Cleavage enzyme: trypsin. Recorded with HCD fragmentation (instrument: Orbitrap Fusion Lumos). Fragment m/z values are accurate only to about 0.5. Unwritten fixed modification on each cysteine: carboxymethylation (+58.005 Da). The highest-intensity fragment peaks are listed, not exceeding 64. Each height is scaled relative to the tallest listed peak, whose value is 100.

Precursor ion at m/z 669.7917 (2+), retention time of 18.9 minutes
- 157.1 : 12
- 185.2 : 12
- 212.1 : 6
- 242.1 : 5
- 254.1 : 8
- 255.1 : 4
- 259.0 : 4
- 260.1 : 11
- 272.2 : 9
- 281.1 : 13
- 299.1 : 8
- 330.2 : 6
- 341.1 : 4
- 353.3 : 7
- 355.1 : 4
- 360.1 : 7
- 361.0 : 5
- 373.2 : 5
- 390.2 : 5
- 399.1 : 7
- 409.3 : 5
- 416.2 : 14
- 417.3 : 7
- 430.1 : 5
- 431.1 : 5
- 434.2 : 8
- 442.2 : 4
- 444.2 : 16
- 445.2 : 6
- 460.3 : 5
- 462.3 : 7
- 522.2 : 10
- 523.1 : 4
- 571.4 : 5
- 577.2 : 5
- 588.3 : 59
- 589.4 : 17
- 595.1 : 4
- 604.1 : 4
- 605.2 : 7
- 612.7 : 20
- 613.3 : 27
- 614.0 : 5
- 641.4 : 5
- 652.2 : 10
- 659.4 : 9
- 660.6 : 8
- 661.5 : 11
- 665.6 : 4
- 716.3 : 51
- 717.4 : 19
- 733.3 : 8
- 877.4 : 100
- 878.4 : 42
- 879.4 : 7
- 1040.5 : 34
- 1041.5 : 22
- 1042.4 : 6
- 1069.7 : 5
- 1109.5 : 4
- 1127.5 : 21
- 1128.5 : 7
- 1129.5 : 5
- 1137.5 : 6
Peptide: GGPSYCGAPTSQR (confidence 0.99)
PTMs: only the fixed ones
Molecular formula: C54H83N17O21S
Theoretical neutral mass: 1337.5670 Da
Cleavages seen: 8 of 12
Ions assigned:
mz,ion
877.4,y8
588.3,y5
716.3,y7
878.4,y8 isotope
1040.5,y9
1041.5,y9 isotope
1127.5,y10
612.7,y11++
717.4,y7 isotope
589.4,y5 isotope
444.2,b5-H2O
281.1,b4-H2O
157.1,y1-H2O
652.2,a7
659.4,y6
434.2,a5
299.1,b4
733.3,b8-H2O
462.3,b5
605.2,b6-H2O
1128.5,y10 isotope
330.2,y6++
212.1,b3
373.2,y3-NH3
390.2,y3
1109.5,y10-H2O